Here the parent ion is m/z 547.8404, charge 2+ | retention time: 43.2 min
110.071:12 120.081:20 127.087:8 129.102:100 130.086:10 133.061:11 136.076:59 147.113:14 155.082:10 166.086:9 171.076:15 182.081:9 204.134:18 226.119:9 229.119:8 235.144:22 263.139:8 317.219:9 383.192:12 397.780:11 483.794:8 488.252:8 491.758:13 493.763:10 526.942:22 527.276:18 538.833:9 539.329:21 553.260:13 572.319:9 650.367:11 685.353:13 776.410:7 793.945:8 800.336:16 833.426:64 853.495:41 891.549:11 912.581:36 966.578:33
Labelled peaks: y1-H2O (129.10); y7 (853.50); y8 (966.58); precursor-NH3^2 (539.33); immonium F (120.08); y2 (204.13); y1 (147.11); b7 (891.55); y1-NH3 (130.09); y3 (317.22); precursor-H2O^2 (538.83); y8^2 (483.79)
Peptide call: KLFNKFIGK [very strong, 99%]
Modifications: none
Calculated mass: 1093.6648 Da
Error: +1.3 ppm
Share of listed intensity explained: 39%
Cleavages seen: 5 of 8
Protein: Iron-responsive element-binding protein 2 (IREB2, P48200)
Position in protein: 803-811
Measured neutral mass: 1093.666 Da
Order taken from the database: F3-F6

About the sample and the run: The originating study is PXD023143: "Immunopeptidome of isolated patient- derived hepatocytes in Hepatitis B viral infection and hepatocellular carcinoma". The origin of the sample is Homo sapiens. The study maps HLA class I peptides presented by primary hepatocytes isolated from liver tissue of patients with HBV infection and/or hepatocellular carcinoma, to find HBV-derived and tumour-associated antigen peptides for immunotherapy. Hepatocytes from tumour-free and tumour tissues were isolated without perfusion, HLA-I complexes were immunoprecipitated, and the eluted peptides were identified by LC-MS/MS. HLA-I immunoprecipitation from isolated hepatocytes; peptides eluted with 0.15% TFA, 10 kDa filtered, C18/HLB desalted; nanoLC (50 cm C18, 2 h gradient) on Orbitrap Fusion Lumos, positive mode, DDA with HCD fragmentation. Sample conditions: extract: HLA-I bound peptides (immunoprecipitation). The spectra come from peptides that were not subjected to protease digestion. Fragmentation was carried out by HCD, with Orbitrap Fusion Lumos as the instrument.